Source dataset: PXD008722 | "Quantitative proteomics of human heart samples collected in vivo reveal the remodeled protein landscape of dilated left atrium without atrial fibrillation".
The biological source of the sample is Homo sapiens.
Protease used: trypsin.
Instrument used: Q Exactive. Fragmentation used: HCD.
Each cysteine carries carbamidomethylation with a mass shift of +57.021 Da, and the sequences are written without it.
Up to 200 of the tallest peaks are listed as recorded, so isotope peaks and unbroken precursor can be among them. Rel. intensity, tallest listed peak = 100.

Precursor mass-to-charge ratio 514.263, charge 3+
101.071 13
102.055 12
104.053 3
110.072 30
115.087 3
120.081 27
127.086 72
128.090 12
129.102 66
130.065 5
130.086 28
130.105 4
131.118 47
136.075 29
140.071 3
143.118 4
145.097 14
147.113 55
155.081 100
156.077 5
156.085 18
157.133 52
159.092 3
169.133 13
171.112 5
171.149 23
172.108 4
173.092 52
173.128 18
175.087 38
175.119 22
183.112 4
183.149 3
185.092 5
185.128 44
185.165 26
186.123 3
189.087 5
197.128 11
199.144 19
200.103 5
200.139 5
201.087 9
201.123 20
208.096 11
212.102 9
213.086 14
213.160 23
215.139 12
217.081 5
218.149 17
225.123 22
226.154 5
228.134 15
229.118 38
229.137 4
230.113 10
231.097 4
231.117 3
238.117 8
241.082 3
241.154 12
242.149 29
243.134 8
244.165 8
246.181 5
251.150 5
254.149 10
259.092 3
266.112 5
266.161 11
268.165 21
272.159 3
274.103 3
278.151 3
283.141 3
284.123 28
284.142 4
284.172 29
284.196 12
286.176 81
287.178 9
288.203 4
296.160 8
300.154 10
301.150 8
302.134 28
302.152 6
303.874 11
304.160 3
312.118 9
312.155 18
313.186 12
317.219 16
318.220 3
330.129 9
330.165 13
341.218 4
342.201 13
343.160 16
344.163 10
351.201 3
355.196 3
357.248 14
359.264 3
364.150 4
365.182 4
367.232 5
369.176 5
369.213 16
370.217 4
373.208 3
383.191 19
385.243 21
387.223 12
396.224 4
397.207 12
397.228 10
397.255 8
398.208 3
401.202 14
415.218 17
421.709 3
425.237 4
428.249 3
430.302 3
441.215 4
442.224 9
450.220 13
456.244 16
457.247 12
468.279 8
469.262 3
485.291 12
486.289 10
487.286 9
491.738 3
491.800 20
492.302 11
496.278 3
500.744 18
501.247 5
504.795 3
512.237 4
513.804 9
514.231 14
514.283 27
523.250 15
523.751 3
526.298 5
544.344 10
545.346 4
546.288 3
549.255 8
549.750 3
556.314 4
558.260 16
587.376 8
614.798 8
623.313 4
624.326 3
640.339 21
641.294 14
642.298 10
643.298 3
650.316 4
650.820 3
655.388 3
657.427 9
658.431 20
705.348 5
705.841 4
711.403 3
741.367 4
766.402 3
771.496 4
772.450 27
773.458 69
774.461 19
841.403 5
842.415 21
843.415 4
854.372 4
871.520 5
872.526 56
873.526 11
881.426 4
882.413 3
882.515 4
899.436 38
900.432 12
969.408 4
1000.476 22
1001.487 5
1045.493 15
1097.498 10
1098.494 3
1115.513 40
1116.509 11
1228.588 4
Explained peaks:
147.113 y1
284.172 y2
397.255 y3
526.298 y4
640.339 y5
842.415 y6
421.709 y6++
899.436 y7
450.220 y7++
1000.476 y8
500.744 y8++
1115.513 y9
558.260 y9++
1228.588 y10
614.798 y10++
650.316 y11++
242.149 b2
313.186 b3
129.102 y1-H2O
130.086 y1-NH3
266.161 y2-H2O
623.313 y5-NH3
312.155 y5-NH3++
881.426 y7-H2O
882.413 y7-NH3
441.215 y7-H2O++
491.738 y8-H2O++
1097.498 y9-H2O
549.255 y9-H2O++
549.750 y9-NH3++
705.348 y12-H2O++
705.841 y12-NH3++
225.123 b2-NH3
296.160 b3-NH3
624.326 b6-H2O
274.103 internal DTG
300.154 internal ALD
330.165 internal LDT
401.202 internal ALDT
101.071 Q immonium
102.055 E immonium
110.072 H immonium
159.092 W immonium
130.105 y1-H2O isotope
501.247 y8++ isotope
650.820 y11++ isotope
843.415 y6 isotope
900.432 y7 isotope
1001.487 y8 isotope
1098.494 y9-H2O isotope
1116.509 y9 isotope
Best hit: LQALDTGW[+15.9949]NELHK (confidence 90%)
Chemical formula: C68H105N19O22; Theoretical neutral mass: 1539.7682 Da; Matched intensity: 26%; Bond coverage: 11 of 12; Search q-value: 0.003; Order not fixed by the main ion series: L1-Q2